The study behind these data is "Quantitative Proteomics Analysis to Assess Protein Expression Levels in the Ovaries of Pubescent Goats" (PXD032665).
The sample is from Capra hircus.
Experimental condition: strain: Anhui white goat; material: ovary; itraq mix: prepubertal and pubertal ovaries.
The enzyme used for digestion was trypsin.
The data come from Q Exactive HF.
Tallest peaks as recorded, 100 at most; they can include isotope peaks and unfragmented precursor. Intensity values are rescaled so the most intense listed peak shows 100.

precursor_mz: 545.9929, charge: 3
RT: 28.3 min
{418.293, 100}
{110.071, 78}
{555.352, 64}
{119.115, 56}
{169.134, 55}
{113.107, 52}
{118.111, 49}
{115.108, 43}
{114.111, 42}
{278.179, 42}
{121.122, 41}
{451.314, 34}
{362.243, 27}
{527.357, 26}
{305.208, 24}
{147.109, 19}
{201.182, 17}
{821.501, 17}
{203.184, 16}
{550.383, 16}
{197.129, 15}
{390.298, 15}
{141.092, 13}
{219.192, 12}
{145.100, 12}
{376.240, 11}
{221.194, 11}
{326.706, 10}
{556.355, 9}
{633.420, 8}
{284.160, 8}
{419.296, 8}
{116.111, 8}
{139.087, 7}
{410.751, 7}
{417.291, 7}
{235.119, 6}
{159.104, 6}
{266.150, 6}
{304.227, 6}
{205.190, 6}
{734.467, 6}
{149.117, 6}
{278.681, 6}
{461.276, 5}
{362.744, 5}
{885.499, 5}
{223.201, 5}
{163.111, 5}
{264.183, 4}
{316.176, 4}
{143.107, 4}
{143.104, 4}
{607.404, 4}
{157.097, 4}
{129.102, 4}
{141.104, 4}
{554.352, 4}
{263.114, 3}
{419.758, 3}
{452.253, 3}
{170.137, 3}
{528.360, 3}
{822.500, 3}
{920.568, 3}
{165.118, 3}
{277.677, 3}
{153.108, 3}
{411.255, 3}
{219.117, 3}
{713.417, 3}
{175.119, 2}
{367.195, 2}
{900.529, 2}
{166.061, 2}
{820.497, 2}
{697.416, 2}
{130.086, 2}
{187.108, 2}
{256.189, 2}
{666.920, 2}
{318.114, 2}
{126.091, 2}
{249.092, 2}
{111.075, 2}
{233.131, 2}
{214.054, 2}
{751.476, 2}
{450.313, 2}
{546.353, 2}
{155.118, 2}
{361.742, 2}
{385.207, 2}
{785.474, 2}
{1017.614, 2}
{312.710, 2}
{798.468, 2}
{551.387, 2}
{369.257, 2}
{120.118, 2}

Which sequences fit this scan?
(itraq8)-IHPVSTM(ox)VK(itraq8) 99%

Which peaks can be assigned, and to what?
{"110.071": "immonium H", "111.075": "immonium H isotope", "113.107": "reporter", "114.111": "reporter", "115.108": "reporter", "116.111": "reporter", "118.111": "reporter", "119.115": "reporter", "120.118": "reporter", "121.122": "reporter", "169.134": "int PV-CO", "170.137": "int PV-CO isotope", "187.108": "int VS", "197.129": "int PV", "235.119": "int HP", "266.150": "int PVS-H2O", "278.179": "b2^2+", "278.681": "b2^2+ isotope", "284.160": "int PVS", "305.208": "whole tag", "326.706": "b3^2+", "376.240": "b4^2+", "385.207": "int PVST", "390.298": "a1", "410.751": "b5-H2O^2+", "411.255": "b5-H2O^2+ isotope", "418.293": "b1", "419.296": "b1 isotope", "419.758": "b5^2+", "451.314": "y1", "461.276": "b6-H2O^2+", "527.357": "a2", "528.360": "a2 isotope", "550.383": "y2", "551.387": "y2 isotope", "555.352": "b2", "556.355": "b2 isotope", "633.420": "y3-CH4SO", "697.416": "y3", "734.467": "y4-CH4SO", "751.476": "b4", "798.468": "y4", "820.497": "b5-H2O", "821.501": "y5-CH4SO", "822.500": "y5-CH4SO isotope", "885.499": "y5", "920.568": "y6-CH4SO", "1017.614": "y7-CH4SO"}

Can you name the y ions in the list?
y1, y2, y3, y4 and y5.